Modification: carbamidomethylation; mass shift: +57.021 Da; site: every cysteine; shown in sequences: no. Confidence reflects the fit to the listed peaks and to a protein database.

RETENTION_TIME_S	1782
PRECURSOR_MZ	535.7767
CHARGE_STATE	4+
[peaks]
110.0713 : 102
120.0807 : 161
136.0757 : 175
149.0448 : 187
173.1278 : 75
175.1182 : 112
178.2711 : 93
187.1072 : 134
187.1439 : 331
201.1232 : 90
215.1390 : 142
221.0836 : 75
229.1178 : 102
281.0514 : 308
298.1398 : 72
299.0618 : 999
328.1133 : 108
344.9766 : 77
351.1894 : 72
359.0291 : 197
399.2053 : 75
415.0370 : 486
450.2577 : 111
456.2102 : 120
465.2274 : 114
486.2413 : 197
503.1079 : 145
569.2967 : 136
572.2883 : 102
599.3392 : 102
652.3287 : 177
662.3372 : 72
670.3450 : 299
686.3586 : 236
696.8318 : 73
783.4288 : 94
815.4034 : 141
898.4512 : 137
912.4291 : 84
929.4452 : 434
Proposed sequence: KPDDITIDVTINESISHSR
Probability: 99%
Could also be: none found
Calculated mass: 2139.0808 Da
Precursor error: -1.4 ppm
Explained intensity: 38%
Bonds covered: 12 of 18
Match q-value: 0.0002
Fragment assignments:
y8: 929.45
b6: 670.35
y6: 686.36
y4: 486.24
b6-H2O: 652.33
y7: 815.40
b8: 898.45
b5: 569.30
b4: 456.21
y8^2: 465.23
y1: 175.12
int. PDD: 328.11
Imm-H: 110.07
y10^2: 572.29
b7: 783.43
y8-NH3: 912.43
y3: 399.21

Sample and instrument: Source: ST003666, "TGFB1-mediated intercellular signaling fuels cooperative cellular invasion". Sample origin: Homo sapiens. Experimental condition: material: conditioned medium; strain: follower subpopulation. The peptides result from digestion with trypsin. The measurements used Thermo Orbitrap Fusion Lumos Tribrid as the mass spectrometer and HCD for fragmentation.